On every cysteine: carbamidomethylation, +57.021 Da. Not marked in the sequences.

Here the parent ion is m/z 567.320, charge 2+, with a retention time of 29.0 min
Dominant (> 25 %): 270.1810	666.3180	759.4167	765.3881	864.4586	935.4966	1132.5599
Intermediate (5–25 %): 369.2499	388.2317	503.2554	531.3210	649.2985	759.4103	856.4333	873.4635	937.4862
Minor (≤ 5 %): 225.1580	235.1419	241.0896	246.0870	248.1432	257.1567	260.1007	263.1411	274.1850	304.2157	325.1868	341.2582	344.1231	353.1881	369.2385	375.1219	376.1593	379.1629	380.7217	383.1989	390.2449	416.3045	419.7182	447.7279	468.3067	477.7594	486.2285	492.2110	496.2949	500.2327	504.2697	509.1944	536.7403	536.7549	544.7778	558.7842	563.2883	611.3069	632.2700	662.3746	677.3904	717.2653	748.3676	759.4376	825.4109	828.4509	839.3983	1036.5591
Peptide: VVAVVYDNVR
Confidence: firm
Alternative assignments: none
Mods: none; Elemental formula: C51H84N14O15; Calculated mass: 1132.6241 Da; Precursor neutral mass: 1132.625 Da; Residues whose order the peaks leave open: V9-R10
Marked peaks: y2 = 274.19, y3 = 388.23, y4 = 503.26, y5 = 666.32, y6 = 765.39, y6 2+ = 383.20, y7 = 864.46, y8 = 935.50, b3 = 270.18, b4 = 369.25, y2-NH3 = 257.16, y4-NH3 = 486.23, y5-NH3 = 649.30, y6-NH3 = 748.37, int VY-CO = 235.14, int VY = 263.14, int VYDN = 492.21

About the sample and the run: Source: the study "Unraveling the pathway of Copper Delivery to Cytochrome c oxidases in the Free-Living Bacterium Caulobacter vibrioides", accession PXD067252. Sample species: Caulobacter vibrioides NA1000. Sample conditions: strain: NA1000; material: whole cells. The sample was digested using trypsin. What were the spectra measured on? timsTOF Pro.